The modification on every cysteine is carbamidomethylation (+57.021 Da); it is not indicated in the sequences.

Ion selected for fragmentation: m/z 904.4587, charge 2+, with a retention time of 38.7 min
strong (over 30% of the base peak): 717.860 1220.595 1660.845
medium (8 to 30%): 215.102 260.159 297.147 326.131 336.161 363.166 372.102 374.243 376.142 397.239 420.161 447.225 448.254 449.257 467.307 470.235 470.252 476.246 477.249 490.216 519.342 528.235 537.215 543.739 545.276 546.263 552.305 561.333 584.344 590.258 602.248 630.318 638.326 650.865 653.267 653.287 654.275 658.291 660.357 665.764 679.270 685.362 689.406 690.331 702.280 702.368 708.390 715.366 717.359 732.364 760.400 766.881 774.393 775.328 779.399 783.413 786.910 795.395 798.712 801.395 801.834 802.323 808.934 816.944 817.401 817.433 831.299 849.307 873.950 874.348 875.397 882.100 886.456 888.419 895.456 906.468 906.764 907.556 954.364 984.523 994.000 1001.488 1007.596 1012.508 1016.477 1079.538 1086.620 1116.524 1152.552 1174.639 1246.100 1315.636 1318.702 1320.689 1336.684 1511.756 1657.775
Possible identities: unassigned

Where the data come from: The analysed material came from Caulobacter vibrioides NA1000. Experimental condition: strain: NA1000; medium: PYE. The sample was digested using trypsin. Instrument = timsTOF Pro.